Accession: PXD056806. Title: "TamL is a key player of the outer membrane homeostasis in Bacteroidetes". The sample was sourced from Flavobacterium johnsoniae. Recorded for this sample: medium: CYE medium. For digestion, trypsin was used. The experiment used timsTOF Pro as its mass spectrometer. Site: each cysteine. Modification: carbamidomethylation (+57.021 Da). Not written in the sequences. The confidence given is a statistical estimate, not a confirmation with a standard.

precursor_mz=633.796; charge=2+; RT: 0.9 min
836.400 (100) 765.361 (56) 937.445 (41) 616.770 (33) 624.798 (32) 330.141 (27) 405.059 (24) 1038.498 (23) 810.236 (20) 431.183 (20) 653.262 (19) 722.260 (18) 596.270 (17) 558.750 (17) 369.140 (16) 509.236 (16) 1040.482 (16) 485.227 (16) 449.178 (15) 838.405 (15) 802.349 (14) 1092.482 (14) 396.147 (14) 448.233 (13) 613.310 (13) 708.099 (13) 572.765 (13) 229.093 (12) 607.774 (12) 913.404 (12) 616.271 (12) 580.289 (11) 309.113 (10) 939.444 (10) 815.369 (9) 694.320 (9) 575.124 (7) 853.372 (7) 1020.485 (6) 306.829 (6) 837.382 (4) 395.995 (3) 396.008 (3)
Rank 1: NNTTAANNQYR 0.99
Modifications: none | Chemical formula: C50H79N19O20 | Matched intensity: 47% | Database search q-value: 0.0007 | Taxon: Flavobacterium johnsoniae | Measured neutral mass: 1265.577 Da | Peptide ends: one end was not made by the enzyme
Fragment matches: 229.09 = b2, 330.14 = b3, 431.18 = b4, 448.23 = y3-H2O, 580.29 = y4, 624.80 = precursor-H2O++, 694.32 = y5, 765.36 = y6, 836.40 = y7, 937.45 = y8, 1020.49 = y9-H2O, 1038.50 = y9, 1092.48 = b10